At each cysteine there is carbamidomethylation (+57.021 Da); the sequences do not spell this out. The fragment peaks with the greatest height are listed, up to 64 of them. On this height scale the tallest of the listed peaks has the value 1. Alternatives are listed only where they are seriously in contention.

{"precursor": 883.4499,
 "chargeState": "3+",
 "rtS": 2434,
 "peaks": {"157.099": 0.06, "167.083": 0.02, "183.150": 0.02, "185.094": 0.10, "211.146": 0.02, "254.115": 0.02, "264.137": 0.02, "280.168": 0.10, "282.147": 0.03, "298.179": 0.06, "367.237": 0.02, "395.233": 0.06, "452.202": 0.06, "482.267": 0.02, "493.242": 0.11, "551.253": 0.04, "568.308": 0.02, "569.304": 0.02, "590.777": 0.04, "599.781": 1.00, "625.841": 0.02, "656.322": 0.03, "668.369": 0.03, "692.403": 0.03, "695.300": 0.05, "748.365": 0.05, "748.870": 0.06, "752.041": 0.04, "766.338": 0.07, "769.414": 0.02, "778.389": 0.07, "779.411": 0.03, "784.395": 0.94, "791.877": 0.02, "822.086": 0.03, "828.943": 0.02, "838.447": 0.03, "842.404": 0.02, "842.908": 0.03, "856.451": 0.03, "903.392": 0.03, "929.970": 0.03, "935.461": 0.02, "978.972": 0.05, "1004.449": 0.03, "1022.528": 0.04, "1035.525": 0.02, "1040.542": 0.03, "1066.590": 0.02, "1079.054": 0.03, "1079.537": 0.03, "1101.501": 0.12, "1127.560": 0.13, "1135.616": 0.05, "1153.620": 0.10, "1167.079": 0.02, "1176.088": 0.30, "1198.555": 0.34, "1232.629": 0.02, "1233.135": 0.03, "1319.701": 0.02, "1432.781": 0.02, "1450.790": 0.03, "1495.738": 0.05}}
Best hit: SPLPPSLSSVTSPSLPPTHASDSGSSR
Estimated confidence: 99%
Other contenders: n/a
Theoretical neutral mass: 2647.3089 Da; Error: +7.1 ppm; Bonds covered: 17 of 26; Organism: Homo sapiens; Precursor neutral mass: 2647.328 Da; Residues whose order the peaks leave open: S1-P2, P5-S6, S9-V10, P13-S14, S21-D22, S23-R27
Peak assignments: 493.242 = y5 | 695.300 = y7 | 766.338 = y8 | 903.392 = y9 | 452.202 = y9++ | 1004.449 = y10 | 1101.501 = y11 | 551.253 = y11++ | 1198.555 = y12 | 599.781 = y12++ | 656.322 = y13++ | 1495.738 = y15 | 748.365 = y15++ | 791.877 = y16++ | 842.404 = y17++ | 935.461 = y19++ | 978.972 = y20++ | 1035.525 = y21++ | 1127.560 = y23++ | 1176.088 = y24++ | 784.395 = y24+++ | 1232.629 = y25++ | 822.086 = y25+++ | 185.094 = b2 | 298.179 = b3 | 395.233 = b4 | 692.403 = b7 | 1066.590 = b11 | 1153.620 = b12 | 1450.790 = b15 | 590.777 = y12-H2O++ | 1167.079 = y24-H2O++ | 167.083 = b2-H2O | 280.168 = b3-H2O | 1135.616 = b12-H2O | 1319.701 = b14-H2O | 1432.781 = b15-H2O | 157.099 = a2 | 367.237 = a4 | 183.150 = int(PL-CO) | 211.146 = int(PL) | 264.137 = int(PPS-H2O) | 282.147 = int(PPS) | 482.267 = int(PPSLS) | 748.870 = y15++ isotope | 842.908 = y17++ isotope | 1233.135 = y25++ isotope

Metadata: Taxonomy: Homo sapiens. Fragmentation by HCD.